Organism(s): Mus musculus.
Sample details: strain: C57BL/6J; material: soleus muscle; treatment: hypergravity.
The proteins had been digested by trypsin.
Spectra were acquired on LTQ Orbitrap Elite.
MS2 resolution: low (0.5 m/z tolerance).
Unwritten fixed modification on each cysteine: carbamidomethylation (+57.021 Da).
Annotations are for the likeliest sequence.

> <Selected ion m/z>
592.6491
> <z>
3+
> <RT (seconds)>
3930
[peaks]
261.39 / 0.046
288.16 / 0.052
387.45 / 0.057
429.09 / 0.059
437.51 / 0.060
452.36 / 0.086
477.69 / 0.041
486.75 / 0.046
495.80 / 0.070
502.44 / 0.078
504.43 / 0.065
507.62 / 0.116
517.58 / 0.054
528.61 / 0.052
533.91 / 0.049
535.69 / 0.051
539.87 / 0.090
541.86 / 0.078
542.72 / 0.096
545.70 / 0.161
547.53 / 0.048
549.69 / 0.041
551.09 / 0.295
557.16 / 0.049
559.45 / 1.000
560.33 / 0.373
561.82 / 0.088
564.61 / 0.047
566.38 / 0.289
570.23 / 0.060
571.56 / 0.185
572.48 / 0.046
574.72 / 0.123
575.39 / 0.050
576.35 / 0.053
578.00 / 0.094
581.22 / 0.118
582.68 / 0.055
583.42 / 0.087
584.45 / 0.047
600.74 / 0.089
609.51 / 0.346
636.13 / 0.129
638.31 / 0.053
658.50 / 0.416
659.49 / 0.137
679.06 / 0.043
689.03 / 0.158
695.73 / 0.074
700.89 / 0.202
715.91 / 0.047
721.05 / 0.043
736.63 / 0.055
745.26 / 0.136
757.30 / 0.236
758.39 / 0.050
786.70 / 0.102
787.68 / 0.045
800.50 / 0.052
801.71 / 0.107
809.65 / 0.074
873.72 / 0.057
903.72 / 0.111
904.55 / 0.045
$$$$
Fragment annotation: y3 +VLR at 387.45, y4 +D at 502.44, y5 +G at 559.45, y6 +V at 658.50, y7 +Q at 786.70, y8 +S at 873.72, y8(2+) at 437.51, y14(2+) at 809.65, b5 at 576.35, b8 +ITL at 903.72, b8(2+) at 452.36, b11(2+) +SQV at 609.51, b15(2+) at 801.71, b10-H2O(2+) at 551.09, y13(2+) or b14(2+) at 745.26, y5 M+1 at 560.33, y6 M+1 at 659.49, y7 M+1 at 787.68, b8 M+1 at 904.55
Rank 1: TGECKITLSQVGDVLR [0.99]
Modifications: only the fixed ones; Formula: C74H130N22O26S; Calculated monoisotopic mass: 1774.9247 Da; Precursor error: +0.4 ppm; Explained intensity: 49%; Cleavages seen: 9 of 15; Source protein: Myosin light chain 1/3, skeletal muscle isoform (Myl1, P05977); Location: 59-74; Taxon: Mus musculus; Neutral mass: 1774.925 Da; Stretches of unproven order: T1-G2, E3-K5, I6-L8, V14-L15